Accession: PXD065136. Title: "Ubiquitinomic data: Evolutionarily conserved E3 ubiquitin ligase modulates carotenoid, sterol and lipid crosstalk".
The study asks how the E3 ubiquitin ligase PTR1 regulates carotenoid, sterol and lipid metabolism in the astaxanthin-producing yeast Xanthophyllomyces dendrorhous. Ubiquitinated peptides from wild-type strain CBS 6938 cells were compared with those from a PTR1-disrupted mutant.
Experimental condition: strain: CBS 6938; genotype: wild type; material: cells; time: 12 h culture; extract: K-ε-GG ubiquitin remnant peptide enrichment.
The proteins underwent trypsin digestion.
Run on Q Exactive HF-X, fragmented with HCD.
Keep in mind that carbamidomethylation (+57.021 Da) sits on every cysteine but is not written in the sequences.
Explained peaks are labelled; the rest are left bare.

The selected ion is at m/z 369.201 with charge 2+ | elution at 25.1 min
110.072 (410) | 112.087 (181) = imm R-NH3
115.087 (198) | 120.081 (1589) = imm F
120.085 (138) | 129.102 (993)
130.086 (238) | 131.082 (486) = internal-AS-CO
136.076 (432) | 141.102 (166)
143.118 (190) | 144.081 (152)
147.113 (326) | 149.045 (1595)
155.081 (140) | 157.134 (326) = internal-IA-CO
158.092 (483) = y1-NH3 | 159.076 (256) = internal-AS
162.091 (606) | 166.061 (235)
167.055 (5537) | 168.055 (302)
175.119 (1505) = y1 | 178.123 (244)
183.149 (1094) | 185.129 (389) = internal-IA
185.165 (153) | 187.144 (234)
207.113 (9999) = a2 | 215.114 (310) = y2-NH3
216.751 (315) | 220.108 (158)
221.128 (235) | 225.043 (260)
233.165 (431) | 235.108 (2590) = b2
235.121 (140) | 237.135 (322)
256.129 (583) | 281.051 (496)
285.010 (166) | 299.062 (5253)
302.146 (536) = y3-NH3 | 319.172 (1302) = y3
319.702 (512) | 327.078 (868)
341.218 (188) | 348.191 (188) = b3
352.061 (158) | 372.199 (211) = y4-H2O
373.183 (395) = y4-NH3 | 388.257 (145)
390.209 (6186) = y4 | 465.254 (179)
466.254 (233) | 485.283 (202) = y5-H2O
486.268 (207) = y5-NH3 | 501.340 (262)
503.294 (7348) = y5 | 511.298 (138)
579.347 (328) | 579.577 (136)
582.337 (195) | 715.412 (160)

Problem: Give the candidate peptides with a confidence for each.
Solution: SFIASGR 0.90

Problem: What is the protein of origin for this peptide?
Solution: WD40 repeat protein (A0A0F7SRQ3), residues 99 to 105 (shared; other genes: 1).

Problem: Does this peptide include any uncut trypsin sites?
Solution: There are none.

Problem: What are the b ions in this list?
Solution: b2 and b3.

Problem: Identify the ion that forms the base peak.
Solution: Ion: a2. m/z: 207.113. Corresponds to the first 2 residues (SF), charge 1+, minus CO.